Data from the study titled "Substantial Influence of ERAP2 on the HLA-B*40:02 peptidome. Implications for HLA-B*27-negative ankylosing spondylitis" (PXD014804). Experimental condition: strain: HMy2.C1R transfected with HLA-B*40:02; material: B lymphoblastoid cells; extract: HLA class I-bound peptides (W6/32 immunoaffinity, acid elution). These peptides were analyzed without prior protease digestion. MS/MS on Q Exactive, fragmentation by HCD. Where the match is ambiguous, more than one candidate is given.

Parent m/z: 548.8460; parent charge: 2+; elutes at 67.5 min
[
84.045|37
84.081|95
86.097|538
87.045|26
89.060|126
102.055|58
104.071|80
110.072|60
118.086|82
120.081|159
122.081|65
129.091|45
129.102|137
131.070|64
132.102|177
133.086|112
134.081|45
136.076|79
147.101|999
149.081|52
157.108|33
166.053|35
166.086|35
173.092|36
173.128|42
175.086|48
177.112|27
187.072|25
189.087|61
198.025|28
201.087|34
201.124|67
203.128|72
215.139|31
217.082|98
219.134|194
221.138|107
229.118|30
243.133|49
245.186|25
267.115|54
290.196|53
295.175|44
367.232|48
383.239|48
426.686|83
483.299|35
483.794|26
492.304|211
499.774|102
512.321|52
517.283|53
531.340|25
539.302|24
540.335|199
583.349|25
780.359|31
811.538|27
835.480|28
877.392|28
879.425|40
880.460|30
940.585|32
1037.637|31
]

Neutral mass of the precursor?
1095.677 Da, calculated as (m/z − 1.00728) × 2.

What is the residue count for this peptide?
9 residues long.

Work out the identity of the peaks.
132.102 -> y1 | 245.186 -> y2 | 811.538 -> y7 | 940.585 -> y8 | 512.321 -> b4 | 383.239 -> b6(2+) | 483.299 -> b8(2+) | 835.480 -> b7-NH3 | 540.335 -> precursor-NH3(2+) | 84.045 -> imm E-H2O | 86.097 -> imm L/I | 102.055 -> imm E

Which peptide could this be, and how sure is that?
RELIPRSIL - very strong, 99%